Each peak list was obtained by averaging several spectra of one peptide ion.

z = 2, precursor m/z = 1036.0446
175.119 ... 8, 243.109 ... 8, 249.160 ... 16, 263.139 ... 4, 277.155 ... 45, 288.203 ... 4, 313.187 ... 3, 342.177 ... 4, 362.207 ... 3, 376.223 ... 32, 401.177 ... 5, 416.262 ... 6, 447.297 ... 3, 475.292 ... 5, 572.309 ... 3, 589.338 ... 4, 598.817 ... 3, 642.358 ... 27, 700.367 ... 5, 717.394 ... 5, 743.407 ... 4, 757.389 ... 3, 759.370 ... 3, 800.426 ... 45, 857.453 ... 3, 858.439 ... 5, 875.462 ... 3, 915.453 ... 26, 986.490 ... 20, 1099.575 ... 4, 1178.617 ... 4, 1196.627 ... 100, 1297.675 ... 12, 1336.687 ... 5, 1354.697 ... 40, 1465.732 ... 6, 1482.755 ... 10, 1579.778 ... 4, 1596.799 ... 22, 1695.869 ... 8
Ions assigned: {"175.119": "y_1 +R", "288.203": "y_2 +I", "416.262": "y_3 +Q", "642.358": "y_5 +PE", "743.407": "y_6 +T", "800.426": "y_7 +G", "915.453": "y_8 +N[+0.9840]", "986.490": "y_9 +A", "1099.575": "y_10 +L", "1196.627": "y_11 +P", "598.817": "y_11 2+", "1297.675": "y_12 +T", "1354.697": "y_13 +G", "1482.755": "y_14 +Q", "1596.799": "y_15 +N", "1695.869": "y_16 +V", "277.155": "b_2 +IY", "376.223": "b_3 +V", "475.292": "b_4 +V", "589.338": "b_5 +N", "717.394": "b_6 +Q", "875.462": "b_8 +GT", "1178.617": "y_11-H2O", "1336.687": "y_13-H2O", "1465.732": "y_14-NH3", "1579.778": "y_15-NH3", "572.309": "b_5-NH3", "700.367": "b_6-NH3", "757.389": "b_7-NH3", "857.453": "b_8-H2O", "858.439": "b_8-NH3", "249.160": "a_2", "447.297": "a_4", "243.109": "int NQ", "263.139": "int YV", "313.187": "int VVN", "342.177": "int VNQ", "362.207": "int YVV", "401.177": "int NQGT"}
Putative peptide: IYVVNQGTPLAN[+0.9840]GTPEQIR
Confidence: 0.99
Intensity explained: 99%
Order not fixed by the main ion series: I1-Y2, P15-E16

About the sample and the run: organism=Escherichia coli. Which fragmentation method? HCD.